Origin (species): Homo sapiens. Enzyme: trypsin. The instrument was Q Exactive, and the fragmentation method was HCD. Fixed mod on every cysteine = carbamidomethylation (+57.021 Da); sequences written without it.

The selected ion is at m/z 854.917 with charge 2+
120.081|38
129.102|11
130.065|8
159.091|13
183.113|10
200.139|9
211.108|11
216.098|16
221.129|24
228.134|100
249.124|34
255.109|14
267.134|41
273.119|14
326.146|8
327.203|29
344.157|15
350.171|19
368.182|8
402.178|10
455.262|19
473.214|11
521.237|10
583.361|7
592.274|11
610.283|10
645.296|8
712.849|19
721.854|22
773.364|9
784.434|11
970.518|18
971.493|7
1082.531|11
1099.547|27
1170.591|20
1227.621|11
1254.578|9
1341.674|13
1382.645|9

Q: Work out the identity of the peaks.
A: 120.081 immonium F | 159.091 immonium W | 200.139 a2+ | 211.108 b2-NH3+ | 216.098 NT internal | 228.134 b2+ | 249.124 y2-H2O+ | 255.109 GNT-H2O internal | 267.134 y2+ | 273.119 GNT internal | 327.203 b3+ | 344.157 AGNT internal | 350.171 y3-H2O+ | 368.182 y3+ | 455.262 b4+ | 521.237 y5-H2O+ | 583.361 b5+ | 592.274 y6-H2O+ | 610.283 y6+ | 712.849 b13-H2O++ | 721.854 b13++ | 784.434 b7+ | 970.518 b8+ | 1082.531 b9-NH3+ | 1099.547 b9+ | 1170.591 b10+ | 1227.621 b11+ | 1254.578 y11+ | 1341.674 b12+ | 1382.645 y12+

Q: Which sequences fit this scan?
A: LNVQKSNWEAGNTFT
Chance of being right: 0.99

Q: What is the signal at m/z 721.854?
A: The peak at m/z 721.854 is assigned to b13++, which represents the first 13 residues (LNVQKSNWEAGNT), charge 2+.

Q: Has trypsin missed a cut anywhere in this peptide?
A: The sequence shows 1: after K5.

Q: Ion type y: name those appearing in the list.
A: y2, y3, y6, y11 and y12.

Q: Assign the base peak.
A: Ion: b2+. m/z: 228.134. Corresponds to the first 2 residues (LN), charge 1+.